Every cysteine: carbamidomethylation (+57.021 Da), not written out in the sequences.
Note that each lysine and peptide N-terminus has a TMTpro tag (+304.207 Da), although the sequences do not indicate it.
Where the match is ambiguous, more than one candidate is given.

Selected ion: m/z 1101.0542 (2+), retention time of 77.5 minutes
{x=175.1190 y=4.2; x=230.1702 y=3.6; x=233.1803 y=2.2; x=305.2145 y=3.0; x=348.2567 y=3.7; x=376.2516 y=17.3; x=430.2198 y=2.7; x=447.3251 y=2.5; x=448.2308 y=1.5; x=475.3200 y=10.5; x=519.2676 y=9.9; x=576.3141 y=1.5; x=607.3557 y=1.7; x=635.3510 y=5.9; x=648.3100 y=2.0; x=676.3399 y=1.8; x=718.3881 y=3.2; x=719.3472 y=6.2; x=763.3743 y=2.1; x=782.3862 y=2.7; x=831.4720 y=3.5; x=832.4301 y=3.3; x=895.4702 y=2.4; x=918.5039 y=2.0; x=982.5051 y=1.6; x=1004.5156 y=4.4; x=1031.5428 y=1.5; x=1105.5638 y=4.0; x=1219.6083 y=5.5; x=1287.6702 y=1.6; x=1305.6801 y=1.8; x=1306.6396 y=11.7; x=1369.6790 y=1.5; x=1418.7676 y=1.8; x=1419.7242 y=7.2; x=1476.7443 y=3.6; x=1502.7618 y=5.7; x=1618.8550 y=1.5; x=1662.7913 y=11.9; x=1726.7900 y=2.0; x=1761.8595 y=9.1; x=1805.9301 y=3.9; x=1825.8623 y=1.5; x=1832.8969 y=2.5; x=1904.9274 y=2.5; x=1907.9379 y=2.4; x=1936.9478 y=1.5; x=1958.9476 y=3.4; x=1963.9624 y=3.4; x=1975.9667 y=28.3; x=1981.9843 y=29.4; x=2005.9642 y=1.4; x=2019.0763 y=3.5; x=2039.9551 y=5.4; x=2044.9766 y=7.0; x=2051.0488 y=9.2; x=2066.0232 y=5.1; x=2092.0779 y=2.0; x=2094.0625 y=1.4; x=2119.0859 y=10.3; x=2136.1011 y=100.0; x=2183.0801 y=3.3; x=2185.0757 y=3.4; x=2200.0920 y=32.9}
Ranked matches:
1. AVCM[Oxidation]LSNTTAIAEAW[Oxidation]AR (0.75)
2. other (0.25)
Measured neutral mass: 2200.094 Da
What each peak is: {"376.2516": "b1", "1662.7913": "y15-CH4SO", "1306.6396": "y12", "475.3200": "b2", "519.2676": "y4", "1761.8595": "y16-CH4SO", "1419.7242": "y13", "719.3472": "y6", "635.3510": "b3", "1502.7618": "y14-CH4SO", "1219.6083": "y11", "1004.5156": "y9", "175.1190": "y1", "1105.5638": "y10", "348.2567": "a1", "831.4720": "b5-CH4SO", "832.4301": "y7", "718.3881": "b4-CH4SO", "305.2145": "whole tag", "782.3862": "b4", "430.2198": "y3-H2O", "447.3251": "a2", "895.4702": "b5", "918.5039": "b6-CH4SO", "648.3100": "y5", "1726.7900": "y15", "1305.6801": "b10-CH4SO", "1418.7676": "b11-CH4SO", "607.3557": "a3", "982.5051": "b6", "448.2308": "y3", "1825.8623": "y16", "1369.6790": "b10"}

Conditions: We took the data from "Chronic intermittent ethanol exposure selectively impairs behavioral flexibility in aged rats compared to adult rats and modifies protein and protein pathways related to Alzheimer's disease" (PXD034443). The sample originates from Rattus norvegicus. Sample conditions: material: hippocampus; time: young adult (8 weeks old at start); tmt mix: ethanol gavage and water gavage rats; fraction: 2. Protease: trypsin. MS instrument: Q Exactive HF.